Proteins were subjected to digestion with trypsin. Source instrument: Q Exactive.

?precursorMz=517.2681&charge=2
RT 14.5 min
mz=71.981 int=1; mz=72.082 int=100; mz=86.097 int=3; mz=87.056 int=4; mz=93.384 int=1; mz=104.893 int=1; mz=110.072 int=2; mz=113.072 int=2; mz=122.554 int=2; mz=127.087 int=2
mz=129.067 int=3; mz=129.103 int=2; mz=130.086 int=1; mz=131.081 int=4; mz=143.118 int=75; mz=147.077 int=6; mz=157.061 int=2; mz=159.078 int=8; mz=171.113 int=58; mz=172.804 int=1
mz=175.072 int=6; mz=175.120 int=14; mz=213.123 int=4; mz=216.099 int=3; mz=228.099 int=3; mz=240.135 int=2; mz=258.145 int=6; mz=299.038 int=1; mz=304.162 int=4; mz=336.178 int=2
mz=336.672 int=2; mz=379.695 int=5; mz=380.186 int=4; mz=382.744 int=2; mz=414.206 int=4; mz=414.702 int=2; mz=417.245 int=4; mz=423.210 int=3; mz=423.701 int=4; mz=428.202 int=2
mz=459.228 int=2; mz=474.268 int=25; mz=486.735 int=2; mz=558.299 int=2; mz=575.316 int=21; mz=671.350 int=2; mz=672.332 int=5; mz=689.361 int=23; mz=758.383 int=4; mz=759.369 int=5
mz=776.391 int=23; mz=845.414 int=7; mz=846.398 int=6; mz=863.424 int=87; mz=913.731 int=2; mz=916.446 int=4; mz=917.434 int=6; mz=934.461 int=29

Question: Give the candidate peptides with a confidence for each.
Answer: VASSNTGLER [near certain]

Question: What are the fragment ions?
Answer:
m/z 72.082: imm V
m/z 863.424: y8
m/z 143.118: a2
m/z 171.113: b2
m/z 934.461: y9
m/z 474.268: y4
m/z 689.361: y6
m/z 776.391: y7
m/z 575.316: y5
m/z 175.120: y1
m/z 159.078: int AS
m/z 845.414: y8-H2O
m/z 917.434: y9-NH3
m/z 846.398: y8-NH3
m/z 147.077: int SS-CO
m/z 175.072: int SS
m/z 258.145: b3
m/z 672.332: y6-NH3
m/z 759.369: y7-NH3
m/z 379.695: y7-H2O++
m/z 758.383: y7-H2O
m/z 304.162: y2
m/z 916.446: y9-H2O
m/z 380.186: y7-NH3++
m/z 417.245: y3
m/z 423.701: y8-NH3++
m/z 87.056: imm N
m/z 131.081: int AS-CO
m/z 423.210: y8-H2O++
m/z 216.099: int NT
m/z 86.097: imm L/I
m/z 671.350: y6-H2O
m/z 157.061: int SS-H2O
m/z 336.672: y6-NH3++
m/z 240.135: b3-H2O
m/z 336.178: y6-H2O++

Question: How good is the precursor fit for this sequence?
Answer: Calculation gives m/z 517.2673, hence an error of +1.6 ppm.